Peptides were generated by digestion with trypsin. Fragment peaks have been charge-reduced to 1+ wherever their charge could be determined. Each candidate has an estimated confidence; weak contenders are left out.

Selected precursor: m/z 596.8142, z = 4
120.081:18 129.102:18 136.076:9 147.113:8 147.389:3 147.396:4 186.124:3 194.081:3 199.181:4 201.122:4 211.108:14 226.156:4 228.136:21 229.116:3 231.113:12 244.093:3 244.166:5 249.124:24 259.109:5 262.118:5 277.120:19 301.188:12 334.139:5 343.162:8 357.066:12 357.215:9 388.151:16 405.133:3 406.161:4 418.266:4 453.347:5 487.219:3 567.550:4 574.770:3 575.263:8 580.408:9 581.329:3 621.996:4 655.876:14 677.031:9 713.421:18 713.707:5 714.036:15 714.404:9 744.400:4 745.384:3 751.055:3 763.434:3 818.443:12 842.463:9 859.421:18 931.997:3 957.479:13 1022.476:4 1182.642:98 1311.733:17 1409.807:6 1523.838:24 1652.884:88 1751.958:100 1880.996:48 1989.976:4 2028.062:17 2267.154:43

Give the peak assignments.
ion	m/z
y1+	147.113
y2+	244.166
y3+	301.188
y7+	713.421
y7++	357.215
y8+	842.463
y9+	957.479
y11+	1182.642
y12++	655.876
y13+	1409.807
y14+	1523.838
y15+	1652.884
y16+	1751.958
y17+	1880.996
y18+	2028.062
b2+	228.136
y1-H2O+	129.102
y2-H2O+	226.156
y15-NH3++	818.443
y17-H2O++	931.997
y20-H2O+	2267.154
b2-NH3+	211.108
b4-NH3+	487.219
int EN	244.093
int EF-CO	249.124
int EF-H2O	259.109
int EF	277.120
int VEN	343.162
int EFE-H2O	388.151
int EFE	406.161
imm(F)	120.081

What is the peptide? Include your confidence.
1. VQEFEVENVKPKDEPTTLGPK (firm, 99%)